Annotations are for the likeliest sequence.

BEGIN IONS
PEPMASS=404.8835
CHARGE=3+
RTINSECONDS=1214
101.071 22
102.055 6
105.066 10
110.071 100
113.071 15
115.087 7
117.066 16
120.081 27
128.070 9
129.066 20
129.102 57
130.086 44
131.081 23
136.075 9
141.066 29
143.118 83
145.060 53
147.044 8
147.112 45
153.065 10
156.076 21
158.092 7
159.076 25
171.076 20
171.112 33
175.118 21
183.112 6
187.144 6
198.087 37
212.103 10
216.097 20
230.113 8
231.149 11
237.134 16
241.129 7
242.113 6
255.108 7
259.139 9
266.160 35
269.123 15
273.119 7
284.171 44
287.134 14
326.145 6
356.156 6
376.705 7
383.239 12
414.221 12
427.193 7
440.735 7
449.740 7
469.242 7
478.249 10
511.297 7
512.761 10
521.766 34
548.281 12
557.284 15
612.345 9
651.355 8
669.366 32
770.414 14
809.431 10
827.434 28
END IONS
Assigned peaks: 147.112 y1 +K | 284.171 y2 +H | 383.239 y3 +V | 511.297 y4 +Q | 612.345 y5 +T | 669.366 y6 +G | 770.414 y7 +T | 827.434 y8 +G | 414.221 y8++ | 449.740 y9++ +A | 478.249 y10++ +G | 521.766 y11++ +S | 557.284 y12++ +A | 171.112 b2 +VA | 129.102 y1-H2O | 130.086 y1-NH3 | 266.160 y2-H2O | 651.355 y6-H2O | 376.705 y7-H2O++ | 809.431 y8-H2O | 440.735 y9-H2O++ | 469.242 y10-H2O++ | 512.761 y11-H2O++ | 548.281 y12-H2O++ | 143.118 a2 | 117.066 int(SG-CO) | 129.066 int(GA) | 131.081 int(AS-CO) | 141.066 int(AS-H2O) | 145.060 int(SG) | 159.076 int(AS) | 198.087 int(ASG-H2O) | 212.103 int(TQ-H2O) | 216.097 int(ASG) | 230.113 int(TQ) | 237.134 int(VH) | 269.123 int(GTQ-H2O) | 273.119 int(SGAG) | 287.134 int(GTQ) | 101.071 imm(Q) | 110.071 imm(H)
Peptide: VASGAGTGTQVHK
Reliability: near certain
Alternatives: nothing close
Modified residues: none
Elemental formula: C50H85N17O18
Calculated monoisotopic mass: 1211.6258 Da
Precursor error: +2.3 ppm
Explained intensity: 80%
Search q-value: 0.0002
Protein match: small monomeric GTPase (Bma-ral-1, A0A7I4KLU1)
Protein positions: 83-95
Taxon: Brugia malayi
Residues the ladder does not order: none

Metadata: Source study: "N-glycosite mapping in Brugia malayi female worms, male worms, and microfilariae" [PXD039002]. The biological material was derived from Brugia malayi. Sample conditions: material: microfilariae; time: microfilariae; treatment: PNGase F deglycosylation in 18O water; extract: total tryptic peptides (no enrichment). Enzymatic digestion was performed using trypsin. Instrument and fragmentation method: Q Exactive, HCD.